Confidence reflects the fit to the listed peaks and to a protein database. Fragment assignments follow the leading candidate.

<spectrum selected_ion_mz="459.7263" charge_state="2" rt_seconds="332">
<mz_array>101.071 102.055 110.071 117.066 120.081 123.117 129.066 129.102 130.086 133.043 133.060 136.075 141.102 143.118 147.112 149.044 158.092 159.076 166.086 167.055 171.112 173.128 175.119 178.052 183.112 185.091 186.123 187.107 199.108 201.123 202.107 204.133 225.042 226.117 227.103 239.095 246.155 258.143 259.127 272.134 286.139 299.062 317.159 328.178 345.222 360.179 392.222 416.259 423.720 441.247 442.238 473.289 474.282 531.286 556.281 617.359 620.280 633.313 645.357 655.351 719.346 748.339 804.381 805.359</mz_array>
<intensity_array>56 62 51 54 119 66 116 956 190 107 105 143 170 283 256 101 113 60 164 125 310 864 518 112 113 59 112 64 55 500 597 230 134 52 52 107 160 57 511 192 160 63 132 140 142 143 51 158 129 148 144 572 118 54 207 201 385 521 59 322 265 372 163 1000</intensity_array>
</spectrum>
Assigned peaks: [(805.359, "y8"), (633.313, "y6"), (175.119, "y1"), (748.339, "y7"), (171.112, "b2"), (143.118, "a2"), (286.139, "b3"), (246.155, "y2"), (416.259, "y4"), (345.222, "y3"), (317.159, "y6²⁺"), (158.092, "y1-NH3"), (133.043, "imm C(cam)"), (258.143, "a3")]
Candidate sequences:
1) LGDC[Carbamidomethyl]GAVAR	99%
Elemental formula: C36H63N13O13S; Calculated monoisotopic mass: 917.4389 Da; Precursor mass error: -0.9 ppm; Backbone bonds with an ion: 7 of 8; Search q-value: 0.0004; Protein match: Large ribosomal subunit protein uL2 (rpl8, P13023); Organism: Dictyostelium discoideum

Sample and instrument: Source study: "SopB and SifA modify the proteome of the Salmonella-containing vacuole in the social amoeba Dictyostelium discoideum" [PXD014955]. The study's record names Dictyostelium discoideum and Salmonella enterica subsp. enterica serovar Typhimurium str. 14028S. Conditions of this sample: fraction: gel slice 3. The proteins had been digested by trypsin. Which instrument and fragmentation? Q Exactive and HCD.